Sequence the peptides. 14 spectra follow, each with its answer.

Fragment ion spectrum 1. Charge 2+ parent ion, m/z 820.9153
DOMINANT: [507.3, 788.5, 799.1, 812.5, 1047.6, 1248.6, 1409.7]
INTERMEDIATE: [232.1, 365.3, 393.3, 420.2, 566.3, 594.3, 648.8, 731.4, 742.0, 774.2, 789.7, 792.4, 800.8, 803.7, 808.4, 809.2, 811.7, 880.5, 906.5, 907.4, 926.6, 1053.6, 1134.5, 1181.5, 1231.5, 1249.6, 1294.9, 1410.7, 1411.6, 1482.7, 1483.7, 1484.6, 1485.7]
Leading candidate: [TMT6plex]-YNSPTNFQIDGR, probability 0.99
Elemental formula: C69[13C]4H110N19[15N]O23; Explained intensity: 56%; Observed mass: 1639.816 Da
Annotation:
- y2, 232.1
- a1, 365.3
- b1, 393.3
- b2, 507.3
- a3, 566.3
- b3, 594.3
- b5, 792.4
- precursor-H2O++, 811.7
- b6, 906.5
- y9, 1047.6
- b7, 1053.6
- y10, 1134.5
- b8, 1181.5
- y11-NH3, 1231.5
- y11, 1248.6
- y11 isotope, 1249.6
- b10, 1409.7
- b10 isotope, 1410.7

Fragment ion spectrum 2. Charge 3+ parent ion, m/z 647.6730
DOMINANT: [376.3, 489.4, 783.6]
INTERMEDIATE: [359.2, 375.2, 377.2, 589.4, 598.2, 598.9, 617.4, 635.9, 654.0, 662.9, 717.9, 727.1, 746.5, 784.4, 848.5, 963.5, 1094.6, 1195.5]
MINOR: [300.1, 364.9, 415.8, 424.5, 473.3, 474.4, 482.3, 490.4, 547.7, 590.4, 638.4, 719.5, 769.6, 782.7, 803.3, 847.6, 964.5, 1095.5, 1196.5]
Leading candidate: [TMT6plex]-FNVEEDMTEQIK[TMT6plex], probability 0.99
Elemental formula: C79[13C]8H139N17[15N]2O28S; Explained intensity: 79%; Observed mass: 1939.997 Da
Annotation:
- y1-NH3, 359.2
- y1, 376.3
- b6++, 482.3
- y2, 489.4
- y2 isotope, 490.4
- b8-H2O++, 589.4
- b8++, 598.2
- y3, 617.4
- b9-H2O++, 654.0
- b9++, 662.9
- b4, 719.5
- b10++, 727.1
- y4, 746.5
- b11++, 783.6
- y5, 847.6
- b5, 848.5
- b6, 963.5
- b6 isotope, 964.5
- b7, 1094.6
- b7 isotope, 1095.5
- b8, 1195.5
- b8 isotope, 1196.5

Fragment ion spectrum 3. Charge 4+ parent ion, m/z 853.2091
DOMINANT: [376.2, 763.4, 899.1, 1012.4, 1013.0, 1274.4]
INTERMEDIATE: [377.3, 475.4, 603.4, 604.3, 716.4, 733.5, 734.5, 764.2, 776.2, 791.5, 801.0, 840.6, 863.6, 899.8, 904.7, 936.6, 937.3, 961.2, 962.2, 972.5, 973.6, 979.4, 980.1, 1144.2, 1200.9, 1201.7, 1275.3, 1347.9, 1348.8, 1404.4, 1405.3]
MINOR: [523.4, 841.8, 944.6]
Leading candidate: [TMT6plex]-FYPENAEEELVQEITQHLFFLQVK[TMT6plex], probability 0.90
Elemental formula: C154[13C]8H243N33[15N]2O45; Explained intensity: 34%; Observed mass: 3408.807 Da
Annotation:
- y1, 376.2
- y2, 475.4
- y3, 603.4
- y3 isotope, 604.3
- y4, 716.4
- b11++, 776.2
- y5, 863.6
- b13++, 904.7
- b14++, 961.2
- y14++, 980.1
- b17++, 1144.2
- b18++, 1200.9
- b19++, 1274.4
- b20++, 1347.9
- b21++, 1404.4

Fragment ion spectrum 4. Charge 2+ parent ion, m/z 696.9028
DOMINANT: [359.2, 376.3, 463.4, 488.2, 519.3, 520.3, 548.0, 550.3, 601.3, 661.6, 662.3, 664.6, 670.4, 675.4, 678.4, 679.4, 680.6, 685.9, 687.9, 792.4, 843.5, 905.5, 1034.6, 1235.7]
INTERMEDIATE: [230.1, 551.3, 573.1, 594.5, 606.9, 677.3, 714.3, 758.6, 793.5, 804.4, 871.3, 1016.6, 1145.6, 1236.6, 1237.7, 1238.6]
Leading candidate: [TMT6plex]-EEILESSK[TMT6plex], probability 0.99
Elemental formula: C55[13C]8H107N11[15N]2O21; Explained intensity: 52%; Observed mass: 1391.791 Da
Annotation:
- b1, 359.2
- y1, 376.3
- y2, 463.4
- b2, 488.2
- y3, 550.3
- y3 isotope, 551.3
- b3, 601.3
- y4, 679.4
- y4 isotope, 680.6
- precursor-H2O++, 687.9
- b4, 714.3
- y5, 792.4
- y5 isotope, 793.5
- b5, 843.5
- y6, 905.5
- y7-H2O, 1016.6
- y7, 1034.6

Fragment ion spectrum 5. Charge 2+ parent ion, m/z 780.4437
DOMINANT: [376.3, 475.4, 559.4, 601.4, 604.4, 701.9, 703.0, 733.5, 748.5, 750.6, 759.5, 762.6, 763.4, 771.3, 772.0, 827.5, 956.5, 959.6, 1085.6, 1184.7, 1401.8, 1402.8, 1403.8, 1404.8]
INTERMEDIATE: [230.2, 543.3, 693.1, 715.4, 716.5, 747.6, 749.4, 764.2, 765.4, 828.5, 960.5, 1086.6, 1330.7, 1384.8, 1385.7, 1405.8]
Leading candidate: [TMT6plex]-SQRPEEEVK[TMT6plex], probability 0.99
Elemental formula: C61[13C]8H116N16[15N]2O22; Explained intensity: 45%; Observed mass: 1558.873 Da
Annotation:
- y1, 376.3
- y2, 475.4
- b7++, 543.3
- b3, 601.4
- y3, 604.4
- y4-H2O, 715.4
- y4-NH3, 716.5
- y4, 733.5
- precursor-H2O++, 771.3
- b5, 827.5
- b5 isotope, 828.5
- b6, 956.5
- y6, 959.6
- y6 isotope, 960.5
- b7, 1085.6
- b7 isotope, 1086.6
- b8, 1184.7

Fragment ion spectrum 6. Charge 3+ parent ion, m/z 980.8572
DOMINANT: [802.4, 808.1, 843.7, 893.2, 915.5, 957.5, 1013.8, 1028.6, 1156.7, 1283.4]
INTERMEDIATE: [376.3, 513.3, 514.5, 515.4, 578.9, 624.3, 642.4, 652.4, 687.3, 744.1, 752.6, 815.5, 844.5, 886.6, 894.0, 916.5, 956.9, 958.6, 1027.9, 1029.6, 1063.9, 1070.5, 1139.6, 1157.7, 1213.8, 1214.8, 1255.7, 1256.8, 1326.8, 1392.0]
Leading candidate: [TMT6plex]-TALHYAAAQGC[Carbamidomethyl]LQAVQILC[Carbamidomethyl]EHK[TMT6plex], probability 0.99
Elemental formula: C123[13C]8H212N34[15N]2O36S2; Explained intensity: 81%; Observed mass: 2939.550 Da
Annotation:
- y1, 376.3
- y2, 513.3
- b3, 515.4
- b9++ or y7++, 578.9
- y3, 642.4
- b4, 652.4
- b11++, 687.3
- b12++, 744.1
- y4, 802.4
- b13++, 808.1
- b5, 815.5
- b14++, 843.7
- b6, 886.6
- y13++ or b15++, 893.2
- y5, 915.5
- y5 isotope, 916.5
- y14++ or b16++, 956.9
- b17++, 1013.8
- y6 or b8, 1028.6
- y17++, 1063.9
- b18++, 1070.5
- b9-NH3 or y7-NH3, 1139.6
- y7 or b9, 1156.7
- y19++ or b10, 1213.8
- b20++, 1214.8
- y8, 1255.7
- y8 isotope, 1256.8
- b21++, 1283.4
- y9, 1326.8

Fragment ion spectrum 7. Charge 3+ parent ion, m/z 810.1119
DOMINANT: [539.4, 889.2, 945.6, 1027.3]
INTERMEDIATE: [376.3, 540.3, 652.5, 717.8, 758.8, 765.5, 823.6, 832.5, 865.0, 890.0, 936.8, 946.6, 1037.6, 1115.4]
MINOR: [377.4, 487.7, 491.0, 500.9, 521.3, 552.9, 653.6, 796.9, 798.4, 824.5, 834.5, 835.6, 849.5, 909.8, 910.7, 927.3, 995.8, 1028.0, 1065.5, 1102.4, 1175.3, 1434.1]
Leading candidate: [TMT6plex]-SM[Oxidation]NINLWSEITELLYK[TMT6plex], probability 0.90
Elemental formula: C105[13C]8H180N22[15N]2O32S; Explained intensity: 73%; Observed mass: 2427.314 Da
Annotation:
- y1, 376.3
- y1 isotope, 377.4
- y2-H2O, 521.3
- y2, 539.4
- y2 isotope, 540.3
- y3, 652.5
- y3 isotope, 653.6
- y4, 765.5
- b12-H2O++, 823.6
- b12++, 832.5
- b13++, 889.2
- b14++, 945.6
- b15++, 1027.3

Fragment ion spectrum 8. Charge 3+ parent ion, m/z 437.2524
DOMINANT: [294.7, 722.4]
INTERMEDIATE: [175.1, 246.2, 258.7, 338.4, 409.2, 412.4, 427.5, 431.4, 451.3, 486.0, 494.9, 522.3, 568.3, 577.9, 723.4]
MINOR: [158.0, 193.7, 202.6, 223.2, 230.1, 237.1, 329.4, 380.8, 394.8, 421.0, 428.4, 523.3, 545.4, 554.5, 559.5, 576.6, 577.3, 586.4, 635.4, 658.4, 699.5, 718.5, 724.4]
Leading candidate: [TMT6plex]-RSDSLLSFR, probability 0.99
Elemental formula: C54[13C]4H97N16[15N]O17; Explained intensity: 65%; Observed mass: 1308.735 Da
Annotation:
- y1, 175.1
- b3++, 294.7
- b4++, 338.4
- b5++, 394.8
- y3, 409.2
- precursor-H2O+++, 431.4
- b6++, 451.3
- b7++, 494.9
- y4, 522.3
- y4 isotope, 523.3
- y5, 635.4
- y6, 722.4
- y6 isotope, 723.4

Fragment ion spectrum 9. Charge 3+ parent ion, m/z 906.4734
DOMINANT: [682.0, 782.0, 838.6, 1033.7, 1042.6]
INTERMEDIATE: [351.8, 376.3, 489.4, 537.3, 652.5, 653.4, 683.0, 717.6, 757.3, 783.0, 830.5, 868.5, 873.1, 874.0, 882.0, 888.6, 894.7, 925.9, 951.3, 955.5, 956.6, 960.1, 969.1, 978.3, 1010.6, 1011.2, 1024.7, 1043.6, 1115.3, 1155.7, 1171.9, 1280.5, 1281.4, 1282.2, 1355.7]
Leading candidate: [TMT6plex]-K[TMT6plex]DNQESSDAELSSSEYIK[TMT6plex], probability 0.99
Elemental formula: C107[13C]12H192N25[15N]3O43; Explained intensity: 81%; Observed mass: 2716.398 Da
Annotation:
- b2++, 351.8
- y1, 376.3
- y2, 489.4
- b5++, 537.3
- y3, 652.5
- y3 isotope, 653.4
- b8++, 682.0
- b9++, 717.6
- b10++, 782.0
- b11++, 838.6
- y5, 868.5
- b12-H2O++, 873.1
- b12++, 882.0
- b13++, 925.9
- y15++, 951.3
- y6, 955.5
- y6 isotope, 956.6
- b14-H2O++, 960.1
- b14++, 969.1
- b15-H2O++, 1024.7
- b15++, 1033.7
- y7, 1042.6
- y7 isotope, 1043.6
- b16++, 1115.3
- y8, 1155.7
- b17++, 1171.9
- y10, 1355.7

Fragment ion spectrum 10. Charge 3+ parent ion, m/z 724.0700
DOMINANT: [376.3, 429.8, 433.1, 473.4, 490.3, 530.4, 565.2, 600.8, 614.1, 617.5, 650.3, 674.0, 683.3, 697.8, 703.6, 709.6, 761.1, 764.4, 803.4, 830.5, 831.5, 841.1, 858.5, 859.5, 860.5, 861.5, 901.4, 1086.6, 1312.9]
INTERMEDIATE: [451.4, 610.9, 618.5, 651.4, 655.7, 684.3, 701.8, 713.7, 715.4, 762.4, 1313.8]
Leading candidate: [TMT6plex]-TSIESLPELIHAC[Carbamidomethyl]GGK[TMT6plex], probability 0.90
Elemental formula: C89[13C]8H162N22[15N]2O29S; Explained intensity: 45%; Observed mass: 2169.188 Da
Annotation:
- y1, 376.3
- y6++, 429.8
- y3, 490.3
- b9++, 600.8
- y15+++, 614.1
- y4, 650.3
- y4 isotope, 651.4
- y10++, 655.7
- b12++, 761.1
- b13++, 841.1
- y6, 858.5
- y6 isotope, 859.5
- b6, 860.5
- b6 isotope, 861.5
- b8, 1086.6
- b10, 1312.9
- b10 isotope, 1313.8

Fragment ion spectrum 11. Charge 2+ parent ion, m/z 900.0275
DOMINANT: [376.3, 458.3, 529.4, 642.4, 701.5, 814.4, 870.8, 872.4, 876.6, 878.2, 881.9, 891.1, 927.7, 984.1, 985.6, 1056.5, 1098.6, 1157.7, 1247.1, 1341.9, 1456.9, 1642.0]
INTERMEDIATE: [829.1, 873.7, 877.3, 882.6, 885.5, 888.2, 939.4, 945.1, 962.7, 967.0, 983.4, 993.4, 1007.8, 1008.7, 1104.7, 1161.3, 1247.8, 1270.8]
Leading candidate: [TMT6plex]-LDALTELLSTALGPR, probability 0.99
Elemental formula: C77[13C]4H140N19[15N]O25; Explained intensity: 50%; Observed mass: 1798.040 Da
Annotation:
- b2, 458.3
- b3, 529.4
- b4, 642.4
- y7, 701.5
- y8, 814.4
- precursor-H2O++, 891.1
- y9, 927.7
- b7, 985.6
- y10, 1056.5
- b8, 1098.6
- y11, 1157.7
- y12, 1270.8
- y13, 1341.9
- y14, 1456.9

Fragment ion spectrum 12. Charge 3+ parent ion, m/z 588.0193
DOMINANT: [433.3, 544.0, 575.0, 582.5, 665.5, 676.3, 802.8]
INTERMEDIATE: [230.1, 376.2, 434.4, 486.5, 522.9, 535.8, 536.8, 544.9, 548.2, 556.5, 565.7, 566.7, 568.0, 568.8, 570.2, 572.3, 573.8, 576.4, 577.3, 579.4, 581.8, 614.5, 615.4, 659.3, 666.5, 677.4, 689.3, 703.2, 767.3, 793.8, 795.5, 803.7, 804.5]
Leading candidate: [TMT6plex]-RIDK[TMT6plex]DQDGK[TMT6plex], probability 0.99
Elemental formula: C67[13C]12H135N18[15N]3O23; Explained intensity: 54%; Observed mass: 1761.036 Da
Annotation:
- y1, 376.2
- y2, 433.3
- y2 isotope, 434.4
- b4++, 486.5
- b5++, 544.0
- y3, 548.2
- y6++, 575.0
- precursor-H2O+++, 582.5
- b3, 614.5
- b3 isotope, 615.4
- y4-NH3, 659.3
- b7++, 665.5
- y4, 676.3
- y4 isotope, 677.4
- y8++, 689.3

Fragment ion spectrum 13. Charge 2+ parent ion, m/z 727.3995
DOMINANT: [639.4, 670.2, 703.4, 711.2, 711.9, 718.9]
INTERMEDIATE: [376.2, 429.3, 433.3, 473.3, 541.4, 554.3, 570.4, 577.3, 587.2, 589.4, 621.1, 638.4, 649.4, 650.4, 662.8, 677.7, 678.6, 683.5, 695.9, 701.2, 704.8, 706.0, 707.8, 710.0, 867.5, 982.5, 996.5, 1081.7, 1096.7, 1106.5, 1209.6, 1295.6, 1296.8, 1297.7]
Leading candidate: [TMT6plex]-EVEFASEGK[TMT6plex], probability 0.90
Elemental formula: C59[13C]8H106N12[15N]2O21; Explained intensity: 19%; Observed mass: 1452.784 Da
Annotation:
- y1, 376.2
- y2, 433.3
- b3, 587.2
- y4, 649.4
- y5-NH3, 703.4
- precursor-H2O++, 718.9
- y6, 867.5
- y7, 996.5

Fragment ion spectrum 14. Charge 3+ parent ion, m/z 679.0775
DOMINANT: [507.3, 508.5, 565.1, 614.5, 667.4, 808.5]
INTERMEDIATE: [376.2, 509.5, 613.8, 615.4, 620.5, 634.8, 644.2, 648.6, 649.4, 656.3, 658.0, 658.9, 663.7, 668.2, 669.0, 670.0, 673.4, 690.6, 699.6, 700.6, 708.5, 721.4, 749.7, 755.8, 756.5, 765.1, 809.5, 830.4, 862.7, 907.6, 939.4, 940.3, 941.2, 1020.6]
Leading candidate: [TMT6plex]-K[TMT6plex]QANDLVSTLMK[TMT6plex], probability 0.99
Elemental formula: C81[13C]12H162N19[15N]3O25S; Explained intensity: 67%; Observed mass: 2034.211 Da
Annotation:
- y1, 376.2
- y2, 507.3
- b5++, 508.5
- b6++, 565.1
- b7++, 614.5
- y3, 620.5
- b8++, 658.0
- precursor-H2O+++, 673.4
- b9-H2O++, 699.6
- b9++, 708.5
- y4, 721.4
- b10++, 765.1
- y5, 808.5
- y5 isotope, 809.5
- b11++, 830.4
- y6, 907.6
- y7, 1020.6

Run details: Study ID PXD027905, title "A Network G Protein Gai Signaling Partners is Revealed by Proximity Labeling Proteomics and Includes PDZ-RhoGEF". The biological material was derived from Homo sapiens. Protease used: trypsin. Instrument = Orbitrap Fusion; fragmentation = CID. Low-resolution MS/MS; allow 0.5 m/z on fragment masses.